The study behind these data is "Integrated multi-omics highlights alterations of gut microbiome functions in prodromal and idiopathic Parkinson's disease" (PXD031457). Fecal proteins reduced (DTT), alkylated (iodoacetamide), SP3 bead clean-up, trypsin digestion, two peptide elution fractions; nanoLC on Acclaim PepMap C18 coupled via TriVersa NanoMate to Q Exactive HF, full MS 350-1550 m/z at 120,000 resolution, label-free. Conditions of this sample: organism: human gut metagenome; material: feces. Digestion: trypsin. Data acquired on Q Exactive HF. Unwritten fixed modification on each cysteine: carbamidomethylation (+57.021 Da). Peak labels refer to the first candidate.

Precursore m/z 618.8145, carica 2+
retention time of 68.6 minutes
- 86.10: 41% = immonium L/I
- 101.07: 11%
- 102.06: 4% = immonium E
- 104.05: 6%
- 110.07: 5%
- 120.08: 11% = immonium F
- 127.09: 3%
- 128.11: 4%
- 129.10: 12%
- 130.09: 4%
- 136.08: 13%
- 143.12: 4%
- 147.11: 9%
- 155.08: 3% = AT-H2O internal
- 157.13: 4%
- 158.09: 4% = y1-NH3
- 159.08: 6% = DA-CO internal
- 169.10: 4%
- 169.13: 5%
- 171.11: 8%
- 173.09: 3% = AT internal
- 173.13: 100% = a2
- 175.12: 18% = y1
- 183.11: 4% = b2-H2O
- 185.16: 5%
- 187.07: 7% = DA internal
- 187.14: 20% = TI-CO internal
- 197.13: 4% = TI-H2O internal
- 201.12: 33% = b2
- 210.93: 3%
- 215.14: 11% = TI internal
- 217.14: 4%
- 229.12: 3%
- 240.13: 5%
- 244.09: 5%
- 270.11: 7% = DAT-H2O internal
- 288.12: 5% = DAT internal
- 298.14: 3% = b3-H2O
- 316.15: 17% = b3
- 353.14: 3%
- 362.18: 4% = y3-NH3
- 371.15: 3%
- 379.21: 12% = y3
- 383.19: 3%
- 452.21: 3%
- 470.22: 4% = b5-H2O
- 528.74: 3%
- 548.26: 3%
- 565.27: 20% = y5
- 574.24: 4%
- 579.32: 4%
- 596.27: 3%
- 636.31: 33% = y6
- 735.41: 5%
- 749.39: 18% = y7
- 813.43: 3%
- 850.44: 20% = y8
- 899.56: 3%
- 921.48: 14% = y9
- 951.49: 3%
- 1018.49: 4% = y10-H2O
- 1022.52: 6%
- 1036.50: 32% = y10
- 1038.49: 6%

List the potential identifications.
TVDATIAGEFGR
Reliability: 0.99

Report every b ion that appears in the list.
b2 and b3.

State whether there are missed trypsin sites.
The peptide contains none.